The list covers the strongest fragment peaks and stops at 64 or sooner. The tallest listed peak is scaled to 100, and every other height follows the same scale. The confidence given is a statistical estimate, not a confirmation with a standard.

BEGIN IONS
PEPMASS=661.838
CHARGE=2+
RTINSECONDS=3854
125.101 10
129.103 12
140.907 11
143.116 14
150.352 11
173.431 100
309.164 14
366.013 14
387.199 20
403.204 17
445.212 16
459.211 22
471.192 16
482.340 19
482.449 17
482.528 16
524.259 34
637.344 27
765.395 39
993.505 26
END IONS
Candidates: {"ESLEVQIHPS(fo)R": "probable"}
PTMs: formylation on S10 | Molecular formula: C56H91N17O20 | Calculated mass: 1321.6626 Da | Intensity explained: 37% | Backbone bonds with an ion: 6 of 10 | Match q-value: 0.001 | Protein: Basement membrane-specific heparan sulfate proteoglycan core protein (Hspg2, Q05793) | Location: 1674-1684 | Species: Mus musculus | Order not shown by the fragments: E1-L3, P9-R11
Annotation: {"y3": 387.199, "b4": 459.211, "y4": 524.259, "y5": 637.344, "y6": 765.395, "y8": 993.505}

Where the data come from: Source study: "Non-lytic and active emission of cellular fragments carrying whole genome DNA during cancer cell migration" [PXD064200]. The specimen is from Mus musculus. Proteins were digested with trypsin. The instrument used was Orbitrap Fusion.